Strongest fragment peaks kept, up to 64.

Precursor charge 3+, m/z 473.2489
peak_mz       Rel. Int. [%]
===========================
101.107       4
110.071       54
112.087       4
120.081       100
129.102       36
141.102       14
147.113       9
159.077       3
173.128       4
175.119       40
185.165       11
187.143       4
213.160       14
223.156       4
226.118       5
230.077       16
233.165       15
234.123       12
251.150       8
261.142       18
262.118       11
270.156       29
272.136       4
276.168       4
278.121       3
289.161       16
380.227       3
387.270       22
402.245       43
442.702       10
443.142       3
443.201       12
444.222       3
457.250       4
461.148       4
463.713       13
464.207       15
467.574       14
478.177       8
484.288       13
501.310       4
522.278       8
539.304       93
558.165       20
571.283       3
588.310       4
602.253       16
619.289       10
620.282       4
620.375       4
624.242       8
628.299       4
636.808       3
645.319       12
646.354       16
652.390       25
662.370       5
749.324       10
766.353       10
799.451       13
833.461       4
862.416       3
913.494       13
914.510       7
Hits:
#1 KDNFNFLHLNR: 99%
Modifications: none
Chemical formula: C64H96N20O17
Monoisotopic mass: 1416.7262 Da
Explained intensity: 64%
Bonds covered: 8 of 10
Taxon: Homo sapiens
Precursor neutral mass: 1416.725 Da
Stretches of unproven order: D2-F4
Fragment matches: a1 = 101.107, immonium H = 110.071, immonium R-NH3 = 112.087, immonium F = 120.081, y1 = 175.119, int. LH-CO = 223.156, b2-H2O = 226.118, int. DN = 230.077, int. NF-CO = 234.123, int. LH = 251.150, int. NF = 262.118, y4 2+ = 270.156, y2-NH3 = 272.136, y2 = 289.161, y3 = 402.245, y7 2+ = 457.250, parent-NH3 3+ = 467.574, y4-NH3 = 522.278, y4 = 539.304, b5-NH3 = 602.253, b5 = 619.289, y10-NH3 2+ = 636.808, y10 2+ = 645.319, y5 = 652.390, b6-NH3 = 749.324, b6 = 766.353, y6 = 799.451, b7-NH3 = 862.416, y7 = 913.494

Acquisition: The sample was prepared from Homo sapiens. The sample: run type: fraction series; strain: Hep3B; material: cells; health: hepatocellular carcinoma; method: Q Exactive, data-dependent LC-MS/MS; fraction: fraction 13. MS2 fragmentation method: HCD.